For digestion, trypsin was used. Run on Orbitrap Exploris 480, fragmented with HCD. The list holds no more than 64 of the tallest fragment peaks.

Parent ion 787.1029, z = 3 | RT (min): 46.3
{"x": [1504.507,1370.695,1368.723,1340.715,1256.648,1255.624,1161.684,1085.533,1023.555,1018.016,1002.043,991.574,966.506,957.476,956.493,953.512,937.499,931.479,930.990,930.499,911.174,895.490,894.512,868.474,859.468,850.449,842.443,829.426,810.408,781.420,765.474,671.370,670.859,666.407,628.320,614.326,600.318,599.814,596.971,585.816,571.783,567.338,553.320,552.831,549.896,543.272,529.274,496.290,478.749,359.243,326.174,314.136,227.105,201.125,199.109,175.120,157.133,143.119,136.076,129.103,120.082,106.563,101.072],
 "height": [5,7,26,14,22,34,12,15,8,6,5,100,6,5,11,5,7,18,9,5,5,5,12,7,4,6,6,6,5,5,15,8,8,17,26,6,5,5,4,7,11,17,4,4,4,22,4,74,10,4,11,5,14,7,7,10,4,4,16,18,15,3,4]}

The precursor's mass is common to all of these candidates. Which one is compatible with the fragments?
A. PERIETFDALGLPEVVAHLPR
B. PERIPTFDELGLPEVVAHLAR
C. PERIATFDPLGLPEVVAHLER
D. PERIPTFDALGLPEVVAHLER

Select B (PERIPTFDELGLPEVVAHLAR).

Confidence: 99%
Ions assigned:
| m/z | ion |
|---|---|
| 175.12 | y_1 |
| 359.24 | y_3 |
| 567.34 | y_5 |
| 666.41 | y_6 |
| 765.47 | y_7 |
| 894.51 | y_8 |
| 991.57 | y_9 |
| 552.83 | y_10 2+ |
| 1161.68 | y_11 |
| 227.11 | b_2 |
| 496.29 | b_4 |
| 956.49 | b_8 |
| 478.75 | b_8 2+ |
| 1085.53 | b_9 |
| 543.27 | b_9 2+ |
| 599.81 | b_10 2+ |
| 1255.62 | b_11 |
| 628.32 | b_11 2+ |
| 1368.72 | b_12 |
| 199.11 | a_2 |
| 781.42 | precursor-NH3 3+ |
| 326.17 | int(PEV) |
| 120.08 | immonium F |
| 600.32 | b_10 2+ M+1 |